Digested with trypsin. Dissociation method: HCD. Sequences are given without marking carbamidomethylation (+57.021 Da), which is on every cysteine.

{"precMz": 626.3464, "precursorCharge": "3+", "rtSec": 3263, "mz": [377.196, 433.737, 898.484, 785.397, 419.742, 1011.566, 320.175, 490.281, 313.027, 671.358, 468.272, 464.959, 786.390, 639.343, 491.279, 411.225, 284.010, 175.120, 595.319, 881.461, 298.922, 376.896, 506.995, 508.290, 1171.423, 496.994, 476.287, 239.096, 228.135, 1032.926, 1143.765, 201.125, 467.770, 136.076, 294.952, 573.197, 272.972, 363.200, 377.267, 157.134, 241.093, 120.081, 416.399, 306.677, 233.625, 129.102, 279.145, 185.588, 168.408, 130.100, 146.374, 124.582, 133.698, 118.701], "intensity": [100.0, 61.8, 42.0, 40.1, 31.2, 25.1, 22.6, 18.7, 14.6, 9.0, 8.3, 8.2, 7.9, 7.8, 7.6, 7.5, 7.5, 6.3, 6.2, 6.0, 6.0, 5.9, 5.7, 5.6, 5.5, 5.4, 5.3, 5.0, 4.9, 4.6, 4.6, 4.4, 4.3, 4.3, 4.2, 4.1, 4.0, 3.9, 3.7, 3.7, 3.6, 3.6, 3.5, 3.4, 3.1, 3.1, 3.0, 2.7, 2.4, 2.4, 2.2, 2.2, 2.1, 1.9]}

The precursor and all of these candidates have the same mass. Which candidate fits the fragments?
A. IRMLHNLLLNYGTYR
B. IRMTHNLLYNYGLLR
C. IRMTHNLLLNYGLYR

C - IRMTHNLLLNYGLYR.

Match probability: 0.99
Peak identities:
- 136.076: imm. Y
- 175.120: y1
- 228.135: int NL
- 320.175: b5^2
- 377.196: b6^2
- 433.737: b7^2
- 490.281: b8^2
- 508.290: y4
- 639.343: b5
- 671.358: y5
- 785.397: y6
- 881.461: y7-NH3
- 898.484: y7
- 1011.566: y8